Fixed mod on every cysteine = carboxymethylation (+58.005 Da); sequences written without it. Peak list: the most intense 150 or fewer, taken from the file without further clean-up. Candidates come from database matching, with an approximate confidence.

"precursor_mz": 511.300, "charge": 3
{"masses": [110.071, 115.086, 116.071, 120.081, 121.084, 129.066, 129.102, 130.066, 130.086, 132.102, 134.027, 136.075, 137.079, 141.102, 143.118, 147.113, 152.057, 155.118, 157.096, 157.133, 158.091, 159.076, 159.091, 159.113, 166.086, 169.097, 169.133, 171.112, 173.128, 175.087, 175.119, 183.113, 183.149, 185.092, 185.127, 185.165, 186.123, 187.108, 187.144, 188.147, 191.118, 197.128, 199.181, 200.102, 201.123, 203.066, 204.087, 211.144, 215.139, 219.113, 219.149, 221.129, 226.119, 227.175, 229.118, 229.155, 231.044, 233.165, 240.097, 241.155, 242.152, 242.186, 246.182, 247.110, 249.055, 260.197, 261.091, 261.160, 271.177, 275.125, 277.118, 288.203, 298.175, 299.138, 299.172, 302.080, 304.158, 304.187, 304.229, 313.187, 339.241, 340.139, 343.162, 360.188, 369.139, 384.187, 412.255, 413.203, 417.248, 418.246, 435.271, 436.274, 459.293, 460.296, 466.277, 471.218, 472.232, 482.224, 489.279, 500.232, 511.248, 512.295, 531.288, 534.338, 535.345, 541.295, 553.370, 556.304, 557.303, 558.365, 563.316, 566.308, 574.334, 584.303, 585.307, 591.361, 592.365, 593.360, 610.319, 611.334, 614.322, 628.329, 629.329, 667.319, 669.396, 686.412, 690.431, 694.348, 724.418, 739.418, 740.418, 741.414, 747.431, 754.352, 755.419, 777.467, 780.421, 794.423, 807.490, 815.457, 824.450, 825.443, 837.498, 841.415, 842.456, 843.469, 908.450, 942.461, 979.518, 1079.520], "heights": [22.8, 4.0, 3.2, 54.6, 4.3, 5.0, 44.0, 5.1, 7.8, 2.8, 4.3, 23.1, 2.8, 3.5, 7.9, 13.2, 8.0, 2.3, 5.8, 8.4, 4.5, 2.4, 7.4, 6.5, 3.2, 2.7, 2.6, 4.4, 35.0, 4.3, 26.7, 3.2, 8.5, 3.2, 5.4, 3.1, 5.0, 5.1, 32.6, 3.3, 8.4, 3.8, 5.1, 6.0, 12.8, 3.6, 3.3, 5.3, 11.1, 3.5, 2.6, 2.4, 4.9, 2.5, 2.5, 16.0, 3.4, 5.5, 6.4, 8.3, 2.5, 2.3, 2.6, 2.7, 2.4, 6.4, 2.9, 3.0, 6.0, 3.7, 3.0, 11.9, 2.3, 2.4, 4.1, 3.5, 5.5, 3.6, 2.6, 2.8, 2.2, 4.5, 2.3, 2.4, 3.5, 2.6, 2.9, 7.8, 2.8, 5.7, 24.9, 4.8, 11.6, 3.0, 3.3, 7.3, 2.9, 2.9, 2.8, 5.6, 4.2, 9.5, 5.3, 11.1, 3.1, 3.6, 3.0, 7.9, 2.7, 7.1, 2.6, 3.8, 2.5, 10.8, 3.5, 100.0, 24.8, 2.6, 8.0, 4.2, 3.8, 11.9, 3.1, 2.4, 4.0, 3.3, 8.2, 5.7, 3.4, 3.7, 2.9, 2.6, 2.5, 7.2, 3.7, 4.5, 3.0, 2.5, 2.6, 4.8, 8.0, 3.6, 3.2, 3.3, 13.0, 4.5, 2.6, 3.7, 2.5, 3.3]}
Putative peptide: TLKPISDSVGVFLR
Assignment confidence: 0.99
Modifications: none
Formula: C70H118N18O20
Monoisotopic mass: 1530.8770 Da
Intensity explained: 37%
Backbone bonds with an ion: 9 of 13
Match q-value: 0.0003
Specificity: one end was not made by the enzyme
Fragment annotation: 591.361 = y5+, 120.081 = immonium F, 187.144 = a2+, 175.119 = y1+, 435.271 = y3+, 592.365 = y5+ isotope, 842.456 = b8+, 288.203 = y2+, 215.139 = b2+, 534.338 = y4+, 690.431 = y6+, 824.450 = b8-H2O+, 413.203 = PISD internal, 271.177 = y2-NH3+, 418.246 = y3-NH3+, 500.232 = PISDS internal, 436.274 = y3+ isotope, 158.091 = y1-NH3+, 777.467 = y7+, 121.084 = immonium F isotope, 197.128 = b2-H2O+, 188.147 = a2+ isotope, 535.345 = y4+ isotope, 553.370 = b5+, 417.248 = GVFL internal, 979.518 = y9+, 574.334 = y5-NH3+, 298.175 = PIS internal, 339.241 = LKP internal

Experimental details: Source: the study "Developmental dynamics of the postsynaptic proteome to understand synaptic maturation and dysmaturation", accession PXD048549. The study covers Callithrix jacchus and Mus musculus. Conditions of this sample: health: normal; time: adult; extract: postsynaptic density fraction. The enzyme used for digestion was trypsin. For these measurements the instrument was Q Exactive HF-X and fragmentation was done by HCD.